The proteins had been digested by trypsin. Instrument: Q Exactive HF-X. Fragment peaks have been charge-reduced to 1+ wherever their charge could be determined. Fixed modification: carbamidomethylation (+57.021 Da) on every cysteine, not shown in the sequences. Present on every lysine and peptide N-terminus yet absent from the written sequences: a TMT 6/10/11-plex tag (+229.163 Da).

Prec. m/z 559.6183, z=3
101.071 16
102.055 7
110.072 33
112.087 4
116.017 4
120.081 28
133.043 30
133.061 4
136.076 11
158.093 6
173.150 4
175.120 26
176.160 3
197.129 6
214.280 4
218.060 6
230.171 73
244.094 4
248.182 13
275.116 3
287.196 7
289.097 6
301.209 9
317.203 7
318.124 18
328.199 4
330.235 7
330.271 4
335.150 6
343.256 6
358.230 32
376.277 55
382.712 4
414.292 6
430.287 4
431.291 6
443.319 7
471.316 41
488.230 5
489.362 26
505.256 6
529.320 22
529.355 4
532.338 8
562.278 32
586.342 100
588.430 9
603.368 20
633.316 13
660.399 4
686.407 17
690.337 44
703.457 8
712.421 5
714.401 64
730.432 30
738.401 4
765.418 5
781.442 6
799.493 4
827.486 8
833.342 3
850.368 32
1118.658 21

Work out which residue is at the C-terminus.
Arginine, written R.

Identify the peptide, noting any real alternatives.
- GALDQLCGAGGLCR (confidence 99%)

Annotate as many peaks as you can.
586.342 [b4]; 230.171 [whole tag]; 714.401 [b5]; 690.337 [y7]; 471.316 [b3]; 358.230 [b2]; 850.368 [y8]; 562.278 [y5]; 133.043 [immonium C(cam)]; 175.120 [y1]; 318.124 [y2-NH3]; 686.407 [a5]; 101.071 [immonium Q]; 633.316 [y6]; 827.486 [b6]; 330.235 [a2]; 287.196 [b1]; 443.319 [a3]; 158.093 [y1-NH3]; 505.256 [y4]; 218.060 [int CG]; 289.097 [int CGA]; 335.150 [y2]; 488.230 [y4-NH3]; 799.493 [a6]; 244.094 [int DQ]; 112.087 [immonium R-NH3]; 833.342 [y8-NH3]

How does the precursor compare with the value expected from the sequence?
The computed m/z is 559.6185; the error is therefore -0.4 ppm.

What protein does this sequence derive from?
Laminin subunit alpha-5 (LAMA5, O15230), residues 638 to 651.